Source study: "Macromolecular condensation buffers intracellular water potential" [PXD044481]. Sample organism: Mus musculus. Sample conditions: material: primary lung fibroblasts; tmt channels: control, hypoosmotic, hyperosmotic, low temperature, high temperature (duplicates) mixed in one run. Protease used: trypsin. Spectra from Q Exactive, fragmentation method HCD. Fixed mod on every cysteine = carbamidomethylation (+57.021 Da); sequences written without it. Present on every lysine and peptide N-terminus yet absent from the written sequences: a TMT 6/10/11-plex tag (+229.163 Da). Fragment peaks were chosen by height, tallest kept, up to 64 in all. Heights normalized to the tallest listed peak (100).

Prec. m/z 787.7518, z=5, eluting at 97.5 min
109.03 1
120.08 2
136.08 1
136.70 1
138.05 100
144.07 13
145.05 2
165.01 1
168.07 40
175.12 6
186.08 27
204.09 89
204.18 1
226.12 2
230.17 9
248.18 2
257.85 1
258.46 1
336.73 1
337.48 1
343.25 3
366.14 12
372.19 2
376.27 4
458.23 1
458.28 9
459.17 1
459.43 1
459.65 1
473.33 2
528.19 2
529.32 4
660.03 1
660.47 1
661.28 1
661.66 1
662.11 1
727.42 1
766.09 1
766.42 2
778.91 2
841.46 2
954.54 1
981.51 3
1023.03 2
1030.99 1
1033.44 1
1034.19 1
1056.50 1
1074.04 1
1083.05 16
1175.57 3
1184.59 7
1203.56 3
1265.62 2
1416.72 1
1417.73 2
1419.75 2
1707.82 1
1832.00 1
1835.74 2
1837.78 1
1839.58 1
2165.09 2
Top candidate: LDAPTNLQFVNETDR, glycosylated (about 1972 Da of glycan, composition uncertain), taking the precursor as the M+1 isotope peak
Certainty: very likely
Measured neutral mass: 3933.723 Da
Ions assigned: 138.05 is HexNAc fragment, 204.09 is HexNAc, 168.07 is HexNAc-2H2O, 186.08 is HexNAc-H2O, 1083.05 is Y1(2+), 144.07 is HexNAc fragment, 366.14 is HexHexNAc, 458.28 is b2, 230.17 is whole tag, 1184.59 is Y2(2+), 175.12 is y1, 529.32 is b3, 343.25 is b1, 981.51 is Y0(2+), 2165.09 is Y1, 528.19 is Hex2HexNAc, 841.46 is b6, 1265.62 is Y3(2+), 120.08 is F immonium, 727.42 is b5, 954.54 is b7